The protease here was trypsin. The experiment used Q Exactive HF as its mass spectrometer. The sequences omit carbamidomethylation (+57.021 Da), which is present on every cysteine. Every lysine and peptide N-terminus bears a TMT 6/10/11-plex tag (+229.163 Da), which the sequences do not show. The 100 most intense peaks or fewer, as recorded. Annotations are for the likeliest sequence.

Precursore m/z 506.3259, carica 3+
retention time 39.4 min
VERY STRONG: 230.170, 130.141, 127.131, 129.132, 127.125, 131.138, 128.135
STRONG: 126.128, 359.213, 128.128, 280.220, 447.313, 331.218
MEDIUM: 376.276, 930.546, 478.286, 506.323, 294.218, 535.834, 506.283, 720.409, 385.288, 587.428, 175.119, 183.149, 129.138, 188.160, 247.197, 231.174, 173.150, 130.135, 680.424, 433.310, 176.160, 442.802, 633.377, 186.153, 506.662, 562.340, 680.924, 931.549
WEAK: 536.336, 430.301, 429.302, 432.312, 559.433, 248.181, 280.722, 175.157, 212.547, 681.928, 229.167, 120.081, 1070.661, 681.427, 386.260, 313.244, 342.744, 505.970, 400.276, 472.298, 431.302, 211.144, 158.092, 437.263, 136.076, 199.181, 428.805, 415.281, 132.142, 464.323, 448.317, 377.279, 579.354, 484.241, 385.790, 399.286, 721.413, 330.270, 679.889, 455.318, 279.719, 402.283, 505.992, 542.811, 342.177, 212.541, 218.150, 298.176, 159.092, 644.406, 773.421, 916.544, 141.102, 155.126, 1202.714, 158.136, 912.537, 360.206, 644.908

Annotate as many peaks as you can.
126.128  reporter
127.125  reporter
127.131  reporter
128.128  reporter
128.135  reporter
129.132  reporter
129.138  reporter
130.135  reporter
130.141  reporter
131.138  reporter
132.142  reporter M+1
230.170  whole tag
231.174  whole tag M+1
294.218  b_1++
298.176  internal PIS
342.744  b_2++
376.276  y_1
377.279  y_1 M+1
399.286  b_3++
429.302  y_2-H2O
442.802  b_4++
447.313  y_2
448.317  y_2 M+1
484.241  internal PISAD
506.323  prec+++
506.662  prec+++ M+1
535.834  b_6++
536.336  b_6++ M+1
559.433  a_1
562.340  y_3
587.428  b_1
633.377  y_4
720.409  y_5
721.413  y_5 M+1
912.537  y_7-H2O
930.546  y_7
931.549  y_7 M+1
1070.661  b_6

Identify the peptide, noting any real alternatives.
KPISADAK
Est. probability: 99%

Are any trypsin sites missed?
No missed cleavages.